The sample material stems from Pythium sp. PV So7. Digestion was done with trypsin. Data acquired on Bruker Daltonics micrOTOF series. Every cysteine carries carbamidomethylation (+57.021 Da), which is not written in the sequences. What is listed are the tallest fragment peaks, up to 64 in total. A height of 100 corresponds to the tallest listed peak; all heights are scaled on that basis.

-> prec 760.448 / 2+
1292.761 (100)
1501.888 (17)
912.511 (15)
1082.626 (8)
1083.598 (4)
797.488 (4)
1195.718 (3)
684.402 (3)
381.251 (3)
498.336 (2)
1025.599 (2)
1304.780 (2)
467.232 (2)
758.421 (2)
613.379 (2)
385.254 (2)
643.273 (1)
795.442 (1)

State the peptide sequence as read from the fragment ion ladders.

The 2+ precursor ion, m/z 760.448, has neutral mass 1518.881 Da.

y ladder, read from the C-terminal end, beginning with water plus a proton (19.018):
y ion 385.254: +366.236 = a stretch that the mass alone does not identify
y ion 498.336: +113.082 = L/I
y ion 613.379: +115.043 = D
y ion 684.402: +71.023 = A
y ion 797.488: +113.086 = L/I
y ion 912.511: +115.023 = D
y ion 1025.599: +113.088 = L/I
y ion 1082.626: +57.027 = G
y ion 1195.718: +113.092 = L/I
y ion 1292.761: +97.043 = P
From the final y ion to the whole peptide (MH+): 227.13 = tentatively A + R, or L/I + N, or Q + V, order unknown

That gives [gap 227.13]PLGLDLADL[gap 366.236]; these steps do not settle the rest. Read L as L or I.

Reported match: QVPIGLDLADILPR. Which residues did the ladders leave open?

227.13 = QV (calculated 227.127)
366.236 = LPR (calculated 366.238)
The peptide's calculated mass is 1518.877 Da.

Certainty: 99%
Peak identities:
- 381.251: internal PIGL
- 385.254: y3
- 498.336: y4
- 613.379: y5
- 684.402: y6
- 797.488: y7
- 912.511: y8
- 1025.599: y9
- 1082.626: y10
- 1195.718: y11
- 1292.761: y12